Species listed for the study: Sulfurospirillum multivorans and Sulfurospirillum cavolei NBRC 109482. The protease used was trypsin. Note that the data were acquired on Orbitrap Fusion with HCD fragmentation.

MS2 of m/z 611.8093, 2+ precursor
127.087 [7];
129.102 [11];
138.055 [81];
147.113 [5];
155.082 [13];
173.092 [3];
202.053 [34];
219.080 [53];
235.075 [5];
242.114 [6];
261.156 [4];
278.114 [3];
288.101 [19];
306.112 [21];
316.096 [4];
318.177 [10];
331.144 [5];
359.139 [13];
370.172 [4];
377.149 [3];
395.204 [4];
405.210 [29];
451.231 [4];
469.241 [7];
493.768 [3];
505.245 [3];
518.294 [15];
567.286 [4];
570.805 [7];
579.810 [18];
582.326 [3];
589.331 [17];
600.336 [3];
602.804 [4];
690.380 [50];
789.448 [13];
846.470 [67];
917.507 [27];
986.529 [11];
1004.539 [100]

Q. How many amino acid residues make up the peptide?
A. Residue count: 13.

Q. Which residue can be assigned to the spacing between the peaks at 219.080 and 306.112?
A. That is a gap of 87.032, so it matches serine (S) (residue mass 87.032).

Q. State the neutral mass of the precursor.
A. Mass (neutral) 1221.604 Da, computed as (m/z − 1.00728) × 2.

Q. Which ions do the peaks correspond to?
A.
  129.102 y1-H2O
  147.113 y1
  155.082 b2-CH4SO
  173.092 internal TA
  219.080 b2
  235.075 internal M(ox)S
  242.114 b3-CH4SO
  261.156 y2
  278.114 a3
  288.101 b3-H2O
  306.112 b3
  318.177 y3
  359.139 b4-H2O
  370.172 b5-CH4SO
  377.149 b4
  405.210 y4
  469.241 b6-CH4SO
  493.768 y11-H2O 2+
  518.294 y5
  567.286 y12-H2O 2+
  579.810 precursor-CH4SO 2+
  589.331 y6
  602.804 precursor-H2O 2+
  690.380 y7
  789.448 y8
  846.470 y9
  917.507 y10
  986.529 y11-H2O
  1004.539 y11

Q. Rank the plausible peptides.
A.
  AM(ox)SAGVTALSGNK (0.99)

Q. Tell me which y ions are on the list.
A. y1, y2, y3, y4, y5, y6, y7, y8, y9, y10 and y11.